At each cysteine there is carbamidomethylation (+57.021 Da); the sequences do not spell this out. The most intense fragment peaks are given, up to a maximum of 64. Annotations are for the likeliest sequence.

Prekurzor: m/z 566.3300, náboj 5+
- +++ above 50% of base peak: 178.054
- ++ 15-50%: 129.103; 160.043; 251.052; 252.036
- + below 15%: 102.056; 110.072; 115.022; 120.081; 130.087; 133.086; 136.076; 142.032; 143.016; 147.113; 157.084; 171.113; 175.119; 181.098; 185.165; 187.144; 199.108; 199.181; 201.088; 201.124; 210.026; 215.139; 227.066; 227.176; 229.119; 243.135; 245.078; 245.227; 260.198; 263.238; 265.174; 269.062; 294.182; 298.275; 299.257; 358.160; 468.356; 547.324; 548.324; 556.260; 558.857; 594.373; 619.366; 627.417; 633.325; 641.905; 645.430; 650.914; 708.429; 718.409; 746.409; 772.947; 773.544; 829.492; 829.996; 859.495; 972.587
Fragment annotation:
  147.113 y1 +K
  260.198 y2 +L
  645.430 y5 +KEK
  558.857 y9++
  594.373 y10++ +A
  650.914 y11++ +L
  708.429 y12++ +D
  772.947 y13++ +E
  829.492 y14++ +L
  619.366 y16+++ +PT
  227.176 b2 +LI
  468.356 b4 +KI
  859.495 b7 +FED
  972.587 b8 +I
  129.103 y1-H2O
  130.087 y1-NH3
  627.417 y5-H2O
  641.905 y11-H2O++
  199.181 a2
  102.056 immonium E
  120.081 immonium F
  829.996 y14++ 13C
Suggested sequence: LIKIFEDIPTLEDLAETLKKEKLK (90%)
Modified residues: none | Precursor mass error: -7.8 ppm | Matched intensity: 24% | Cleavages seen: 13 of 23 | Protein: Gamma-interferon-inducible protein 16 (IFI16, Q16666) | Location: 65-88 | Species: Homo sapiens | Order not fixed by the main ion series: K3-I4, F5-D7, P9-T10, E16-K19, K20-K22

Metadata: Organism: Homo sapiens. Protein digestion was performed with trypsin. Fragmentation method: HCD.